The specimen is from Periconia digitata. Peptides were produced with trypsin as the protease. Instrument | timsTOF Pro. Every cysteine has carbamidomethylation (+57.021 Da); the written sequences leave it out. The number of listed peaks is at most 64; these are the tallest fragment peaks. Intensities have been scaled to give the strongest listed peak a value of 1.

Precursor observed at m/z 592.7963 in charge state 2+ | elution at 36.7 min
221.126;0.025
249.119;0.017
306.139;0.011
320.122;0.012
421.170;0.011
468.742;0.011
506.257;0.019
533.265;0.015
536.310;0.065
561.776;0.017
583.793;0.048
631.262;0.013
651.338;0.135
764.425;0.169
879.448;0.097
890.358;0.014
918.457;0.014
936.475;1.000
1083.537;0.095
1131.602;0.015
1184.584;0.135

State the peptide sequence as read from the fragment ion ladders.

The uncharged mass of the precursor at m/z 592.7963 (2+) is 1183.578 Da.

Here is the y series, read from the C-terminus and starting from water plus a proton (19.018):
y 536.310: +517.292 = a stretch of undetermined residues
y 651.338: +115.028 = D
y 764.425: +113.087 = L/I
y 879.448: +115.023 = D
y 936.475: +57.027 = G
y 1083.537: +147.062 = F
Difference between MH+ and the last y ion: 101.05 = T

Stepping through the b ions from the N-terminus, beginning from a proton (1.007):
b2 249.119: +248.112 = a gap (could be F + T, in either order)
b3 306.139: +57.020 = G
b4 421.170: +115.031 = D

The steps fix TFGDLD{517.292}, where a mass stands for residues that they leave open. Each L may be isoleucine.

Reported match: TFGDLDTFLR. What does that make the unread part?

517.292: TFLR, 517.301 by calculation
Peptide mass: 1183.587 Da (calculated).

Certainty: 0.99
Peak identities: 936.475 is y8; 764.425 is y6; 651.338 is y5; 1184.584 is precursor; 879.448 is y7; 1083.537 is y9; 536.310 is y4; 583.793 is precursor-H2O++; 221.126 is a2; 249.119 is b2; 533.265 is y9-H2O++; 918.457 is y8-H2O; 631.262 is b6-H2O; 320.122 is internal FGD; 306.139 is b3; 421.170 is b4; 468.742 is y8++